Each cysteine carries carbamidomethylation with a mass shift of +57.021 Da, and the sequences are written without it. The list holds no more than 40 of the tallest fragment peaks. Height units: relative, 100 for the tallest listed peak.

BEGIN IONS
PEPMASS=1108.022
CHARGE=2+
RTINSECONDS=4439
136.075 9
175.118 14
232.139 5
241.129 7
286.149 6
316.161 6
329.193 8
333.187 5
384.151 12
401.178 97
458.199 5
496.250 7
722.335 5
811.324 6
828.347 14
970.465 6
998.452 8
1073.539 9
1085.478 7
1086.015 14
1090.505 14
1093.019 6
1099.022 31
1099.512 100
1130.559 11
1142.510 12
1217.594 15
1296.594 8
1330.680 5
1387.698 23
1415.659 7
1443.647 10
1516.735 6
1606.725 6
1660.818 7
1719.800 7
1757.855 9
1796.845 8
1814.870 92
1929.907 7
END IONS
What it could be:
1. REDGPGSEGLSGPGFYLYTGR, probability 0.99
Molecular formula: C97H143N27O33; Bonds covered: 17 of 20; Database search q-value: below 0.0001; Residues whose order the peaks leave open: R1-E2, G6-S7, P13-G14
Peaks accounted for: 175.118 (y(1)); 232.139 (y(2)); 333.187 (y(3)); 496.250 (y(4)); 1073.539 (y(9)); 1130.559 (y(10)); 1217.594 (y(11)); 1330.680 (y(12)); 1387.698 (y(13)); 1516.735 (y(14)); 1660.818 (y(16)); 1757.855 (y(17)); 1814.870 (y(18)); 1929.907 (y(19)); 286.149 (b(2)); 401.178 (b(3)); 458.199 (b(4)); 828.347 (b(8)); 998.452 (b(10)); 1085.478 (b(11)); 1142.510 (b(12)); 1296.594 (b(14)); 1443.647 (b(15)); 722.335 (b(15)++); 1606.725 (b(16)); 1719.800 (b(17)); 316.161 (y(3)-NH3); 1796.845 (y(18)-H2O); 384.151 (b(3)-NH3); 811.324 (b(8)-NH3); 1415.659 (a(15)); 1099.022 (precursor-H2O++); 1099.512 (precursor-NH3++); 136.075 (imm Y)

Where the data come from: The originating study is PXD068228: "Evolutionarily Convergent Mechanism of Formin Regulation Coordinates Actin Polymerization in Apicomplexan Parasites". The biological source of the sample is Toxoplasma gondii ME49. Sample conditions: strain: ME49; extract: in-gel tryptic digest. Enzyme: trypsin. Run on Orbitrap Eclipse.